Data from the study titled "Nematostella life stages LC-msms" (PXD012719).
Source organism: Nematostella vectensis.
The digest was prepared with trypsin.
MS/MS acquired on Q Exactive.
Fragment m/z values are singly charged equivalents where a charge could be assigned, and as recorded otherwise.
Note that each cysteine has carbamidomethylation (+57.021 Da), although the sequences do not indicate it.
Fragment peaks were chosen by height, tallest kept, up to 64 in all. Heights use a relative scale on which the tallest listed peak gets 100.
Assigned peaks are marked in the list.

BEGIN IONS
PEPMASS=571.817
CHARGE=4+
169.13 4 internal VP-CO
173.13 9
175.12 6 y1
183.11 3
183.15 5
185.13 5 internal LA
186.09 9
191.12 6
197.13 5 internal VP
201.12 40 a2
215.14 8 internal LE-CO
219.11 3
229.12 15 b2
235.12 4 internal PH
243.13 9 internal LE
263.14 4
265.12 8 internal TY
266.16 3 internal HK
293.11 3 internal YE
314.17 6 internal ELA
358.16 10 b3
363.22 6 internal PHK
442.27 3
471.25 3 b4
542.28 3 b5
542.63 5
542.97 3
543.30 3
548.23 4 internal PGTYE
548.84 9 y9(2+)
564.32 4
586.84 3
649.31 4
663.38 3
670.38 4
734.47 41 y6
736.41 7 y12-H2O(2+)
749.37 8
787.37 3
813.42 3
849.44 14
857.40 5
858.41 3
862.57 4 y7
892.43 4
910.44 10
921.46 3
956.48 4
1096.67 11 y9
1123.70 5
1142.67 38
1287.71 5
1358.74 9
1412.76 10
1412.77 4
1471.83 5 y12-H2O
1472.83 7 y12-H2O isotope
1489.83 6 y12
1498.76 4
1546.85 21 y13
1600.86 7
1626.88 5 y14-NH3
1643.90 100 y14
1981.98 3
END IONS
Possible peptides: {"DLELAVPGTYEPHKPVIHIR": 0.99}
PTMs: none | Theoretical neutral mass: 2283.2376 Da | Intensity explained: 63% | Bonds covered: 11 of 19 | Protein's organism: Nematostella vectensis | Neutral mass: 2283.239 Da